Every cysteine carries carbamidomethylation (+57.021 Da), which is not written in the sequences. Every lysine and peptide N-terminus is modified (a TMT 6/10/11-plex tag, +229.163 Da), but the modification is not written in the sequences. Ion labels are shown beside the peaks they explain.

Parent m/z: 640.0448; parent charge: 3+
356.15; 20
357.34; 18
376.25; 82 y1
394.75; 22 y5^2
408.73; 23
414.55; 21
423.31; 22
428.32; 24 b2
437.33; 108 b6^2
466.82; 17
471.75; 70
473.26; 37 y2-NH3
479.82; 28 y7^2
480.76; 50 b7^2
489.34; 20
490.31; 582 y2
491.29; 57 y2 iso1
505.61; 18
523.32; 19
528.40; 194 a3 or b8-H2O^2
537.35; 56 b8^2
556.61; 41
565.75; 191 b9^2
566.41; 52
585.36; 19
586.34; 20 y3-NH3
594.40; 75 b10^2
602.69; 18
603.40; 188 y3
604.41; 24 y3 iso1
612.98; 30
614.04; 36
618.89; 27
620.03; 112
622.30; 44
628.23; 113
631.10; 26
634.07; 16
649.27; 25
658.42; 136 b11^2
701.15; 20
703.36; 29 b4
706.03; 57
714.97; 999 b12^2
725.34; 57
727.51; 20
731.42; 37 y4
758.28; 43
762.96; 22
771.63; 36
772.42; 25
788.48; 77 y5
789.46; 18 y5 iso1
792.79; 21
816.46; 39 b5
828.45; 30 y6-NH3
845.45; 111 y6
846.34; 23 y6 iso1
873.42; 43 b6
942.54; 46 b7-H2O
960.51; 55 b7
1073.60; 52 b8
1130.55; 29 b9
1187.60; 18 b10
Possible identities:
1) VVQM(+15.99)LGSLGGQINK | 99%
Chemical formula: C78[13C]8H150N20[15N]2O24S
Monoisotopic mass: 1917.1123 Da
Protein: DNA-dependent protein kinase catalytic subunit (PRKDC, P78527)
Organism: Homo sapiens

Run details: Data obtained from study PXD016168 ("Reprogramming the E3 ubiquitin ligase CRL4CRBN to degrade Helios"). The sample was prepared from Homo sapiens. Sample details: run type: fraction series; strain: Jurkat; material: cells; health: T-cell acute lymphoblastic leukemia cell line; time: 4 hours; tmt channels: vehicle (DMSO) x3, ALV1 1 µM, ALV2 1 µM; fraction: 5. The digestion used trypsin. Note that the data were acquired on Orbitrap Fusion Lumos with CID fragmentation. Fragment masses are of low resolution, good to about 0.5 m/z.